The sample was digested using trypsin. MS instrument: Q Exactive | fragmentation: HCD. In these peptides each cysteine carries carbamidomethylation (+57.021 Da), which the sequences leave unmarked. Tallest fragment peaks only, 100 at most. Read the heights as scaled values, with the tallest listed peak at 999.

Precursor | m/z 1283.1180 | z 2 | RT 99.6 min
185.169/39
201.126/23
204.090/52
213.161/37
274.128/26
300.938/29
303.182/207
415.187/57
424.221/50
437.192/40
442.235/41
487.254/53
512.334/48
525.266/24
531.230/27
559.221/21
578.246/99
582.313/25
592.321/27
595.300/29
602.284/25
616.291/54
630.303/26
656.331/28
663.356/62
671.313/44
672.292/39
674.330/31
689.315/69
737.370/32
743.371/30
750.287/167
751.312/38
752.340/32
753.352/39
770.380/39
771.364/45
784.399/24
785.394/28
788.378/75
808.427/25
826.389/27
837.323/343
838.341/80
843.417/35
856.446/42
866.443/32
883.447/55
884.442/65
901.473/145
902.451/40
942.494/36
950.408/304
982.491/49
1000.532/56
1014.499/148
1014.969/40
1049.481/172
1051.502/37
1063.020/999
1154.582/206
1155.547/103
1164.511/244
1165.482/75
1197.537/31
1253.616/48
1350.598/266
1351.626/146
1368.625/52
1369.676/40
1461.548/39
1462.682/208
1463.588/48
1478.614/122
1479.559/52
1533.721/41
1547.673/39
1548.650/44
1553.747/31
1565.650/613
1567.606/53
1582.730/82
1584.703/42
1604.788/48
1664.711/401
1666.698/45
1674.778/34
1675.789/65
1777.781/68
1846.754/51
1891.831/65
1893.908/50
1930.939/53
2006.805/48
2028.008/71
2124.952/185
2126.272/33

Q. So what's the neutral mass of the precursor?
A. Mass (neutral) 2564.221 Da, computed as (m/z − 1.00728) × 2.

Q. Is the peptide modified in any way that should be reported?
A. None to report.

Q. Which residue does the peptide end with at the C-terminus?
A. Arginine, R.

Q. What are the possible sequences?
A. LVSASTDNIVSQWDVLSGDCDQR 0.99

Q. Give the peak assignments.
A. 1565.650 y13; 1664.711 y14; 837.323 y7; 950.408 y8; 1350.598 y11; 1164.511 y10; 303.182 y2; 1049.481 y9; 750.287 y6; 901.473 b9; 1478.614 y12; 578.246 y4; 788.378 b8; 1891.831 y16; 884.442 b9-NH3; 1000.532 b10; 883.447 b9-H2O; 771.364 b8-NH3; 1548.650 y13-NH3; 442.235 DNIV internal; 185.169 a2; 1547.673 y13-H2O; 770.380 b8-H2O; 213.161 b2; 674.330 b7; 656.331 b7-H2O; 201.126 LS internal

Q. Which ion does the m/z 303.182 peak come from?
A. For m/z 303.182, the assignment is y2: the last 2 residues (QR), charge 1+.

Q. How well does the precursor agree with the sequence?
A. Expected m/z 1283.0979; deviation +15.6 ppm.

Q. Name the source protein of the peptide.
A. Retinoblastoma-binding protein 5 (RBBP5, Q15291), residues 81 to 103.